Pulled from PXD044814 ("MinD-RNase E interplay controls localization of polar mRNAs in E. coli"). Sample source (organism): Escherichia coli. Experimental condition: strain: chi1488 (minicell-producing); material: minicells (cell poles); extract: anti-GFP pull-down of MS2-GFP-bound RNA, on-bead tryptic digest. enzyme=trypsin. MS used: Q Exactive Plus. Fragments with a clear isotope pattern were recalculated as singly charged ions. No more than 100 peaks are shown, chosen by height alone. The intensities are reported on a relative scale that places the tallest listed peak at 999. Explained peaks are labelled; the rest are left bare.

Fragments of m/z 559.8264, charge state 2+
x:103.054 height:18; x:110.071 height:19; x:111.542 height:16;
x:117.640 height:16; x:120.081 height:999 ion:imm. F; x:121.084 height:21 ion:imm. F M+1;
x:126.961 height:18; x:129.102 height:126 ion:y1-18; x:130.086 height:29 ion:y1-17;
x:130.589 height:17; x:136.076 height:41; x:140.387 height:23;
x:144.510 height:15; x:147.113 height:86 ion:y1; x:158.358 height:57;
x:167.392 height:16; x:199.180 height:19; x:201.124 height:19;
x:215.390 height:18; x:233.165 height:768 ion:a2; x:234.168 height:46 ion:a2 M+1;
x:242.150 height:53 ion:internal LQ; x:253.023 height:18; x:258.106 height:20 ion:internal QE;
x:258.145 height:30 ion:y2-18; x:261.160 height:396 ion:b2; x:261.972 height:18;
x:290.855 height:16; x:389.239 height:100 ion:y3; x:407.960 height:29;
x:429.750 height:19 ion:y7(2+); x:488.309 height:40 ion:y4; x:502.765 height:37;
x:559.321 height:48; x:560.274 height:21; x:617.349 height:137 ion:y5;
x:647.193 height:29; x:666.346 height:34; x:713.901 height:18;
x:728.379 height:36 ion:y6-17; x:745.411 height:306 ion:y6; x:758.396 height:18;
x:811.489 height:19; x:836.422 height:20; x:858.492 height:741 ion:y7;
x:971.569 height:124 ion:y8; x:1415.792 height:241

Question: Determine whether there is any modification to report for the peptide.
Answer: No modification to report.

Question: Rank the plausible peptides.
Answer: FLLQEVLEK
Conf.: near certain

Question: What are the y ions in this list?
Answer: y1, y3, y4, y5, y6, y7 and y8.

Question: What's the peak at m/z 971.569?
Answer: The peak at m/z 971.569 belongs to y8, i.e. the last 8 residues (LLQEVLEK), charge 1+.